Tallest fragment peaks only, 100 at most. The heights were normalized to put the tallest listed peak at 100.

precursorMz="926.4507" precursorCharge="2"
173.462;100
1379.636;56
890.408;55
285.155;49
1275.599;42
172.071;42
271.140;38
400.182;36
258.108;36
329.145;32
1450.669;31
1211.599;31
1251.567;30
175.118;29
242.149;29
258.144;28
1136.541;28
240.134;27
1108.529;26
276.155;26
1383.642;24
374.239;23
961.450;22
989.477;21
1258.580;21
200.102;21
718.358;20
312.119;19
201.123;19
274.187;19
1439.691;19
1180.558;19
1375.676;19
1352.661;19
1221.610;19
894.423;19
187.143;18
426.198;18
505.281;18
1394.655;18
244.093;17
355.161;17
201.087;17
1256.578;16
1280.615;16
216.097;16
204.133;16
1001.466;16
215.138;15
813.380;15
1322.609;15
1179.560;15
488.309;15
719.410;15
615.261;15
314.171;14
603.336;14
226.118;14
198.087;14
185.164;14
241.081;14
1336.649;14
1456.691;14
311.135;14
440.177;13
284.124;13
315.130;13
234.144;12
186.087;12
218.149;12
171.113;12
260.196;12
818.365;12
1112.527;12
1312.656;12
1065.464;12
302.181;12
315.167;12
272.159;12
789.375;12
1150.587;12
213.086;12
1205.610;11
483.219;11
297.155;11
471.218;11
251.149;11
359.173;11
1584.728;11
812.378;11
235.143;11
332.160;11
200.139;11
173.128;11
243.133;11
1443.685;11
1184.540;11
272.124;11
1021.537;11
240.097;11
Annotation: 260.196 [y2]; 374.239 [y3]; 505.281 [y4]; 719.410 [y6]; 1205.610 [y11]; 1352.661 [y12]; 1439.691 [y13]; 172.071 [b2]; 285.155 [b3]; 483.219 [b5-17]
Proposed peptide: GNLQSM[Oxidation]GSQDVTLMNIK
Assignment confidence: high, 90%
Chemical formula: C75H130N22O28S2
Intensity explained: 11%
Bond coverage: 9 of 16
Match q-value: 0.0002
Residues the ladder does not order: G1-N2, G7-V11, T12-L13, I16-K17

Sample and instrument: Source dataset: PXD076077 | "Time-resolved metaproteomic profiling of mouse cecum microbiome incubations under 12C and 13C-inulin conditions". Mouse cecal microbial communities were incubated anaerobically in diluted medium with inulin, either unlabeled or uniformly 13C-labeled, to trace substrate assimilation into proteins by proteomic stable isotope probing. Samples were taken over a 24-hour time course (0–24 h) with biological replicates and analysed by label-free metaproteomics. Protein digestion was performed with trypsin. Instrument and fragmentation method: Orbitrap Fusion, HCD.